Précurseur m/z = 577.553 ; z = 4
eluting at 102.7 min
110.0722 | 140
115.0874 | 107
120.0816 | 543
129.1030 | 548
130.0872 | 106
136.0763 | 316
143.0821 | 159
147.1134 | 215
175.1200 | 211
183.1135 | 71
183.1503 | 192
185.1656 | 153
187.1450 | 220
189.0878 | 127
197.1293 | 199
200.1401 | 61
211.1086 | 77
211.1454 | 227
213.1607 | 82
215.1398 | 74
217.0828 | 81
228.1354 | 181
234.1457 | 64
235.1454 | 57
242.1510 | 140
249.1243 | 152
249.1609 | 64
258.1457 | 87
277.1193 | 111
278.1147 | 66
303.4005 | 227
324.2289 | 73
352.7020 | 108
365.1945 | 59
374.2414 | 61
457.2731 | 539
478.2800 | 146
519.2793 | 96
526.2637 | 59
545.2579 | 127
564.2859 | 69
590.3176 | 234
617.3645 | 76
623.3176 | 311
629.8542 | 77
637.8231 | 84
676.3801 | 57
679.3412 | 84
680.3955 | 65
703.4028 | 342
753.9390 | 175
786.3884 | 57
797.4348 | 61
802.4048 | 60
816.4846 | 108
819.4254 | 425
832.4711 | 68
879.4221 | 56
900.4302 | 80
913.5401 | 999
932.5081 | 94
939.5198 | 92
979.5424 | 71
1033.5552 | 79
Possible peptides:
1. LNHKPFNFEFTIDSDKVQK | 99%
Mods: none; Formula: C106H159N27O31; Bond coverage: 10 of 18; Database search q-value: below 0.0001; From protein: Larval serum protein 1 gamma chain (Lsp1gamma, P11997); Protein positions: 559-577; Organism: Drosophila melanogaster; Order taken from the database: L1-N2, K4-E9, D15-K16, V17-Q18
Peaks accounted for: 129.1030 -> y1-H2O | 120.0816 -> Imm-F | 819.4254 -> y7 | 147.1134 -> y1 | 228.1354 -> b2 | 110.0722 -> Imm-H | 352.7020 -> y6^2+ | 130.0872 -> y1-NH3 | 932.5081 -> y8 | 258.1457 -> y2-NH3 | 679.3412 -> b11-H2O^2+ | 637.8231 -> b10^2+ | 1033.5552 -> y9 | 211.1086 -> b2-NH3 | 617.3645 -> y5 | 564.2859 -> b9^2+ | 200.1401 -> a2 | 374.2414 -> y3 | 802.4048 -> b13^2+ | 365.1945 -> b3
Looks chimeric with: AAVPLLAGVESK/2 at m/z 577.85, with 143.0821 -> b2 | 234.1457 -> y2 | 242.1510 -> b3 | 519.2793 -> y5 | 590.3176 -> y6 | 703.4028 -> y7 | 816.4846 -> y8 | 913.5401 -> y9

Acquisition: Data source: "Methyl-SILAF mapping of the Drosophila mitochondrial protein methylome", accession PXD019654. Species of origin: Drosophila melanogaster. Enzyme: trypsin. Fragmented using HCD.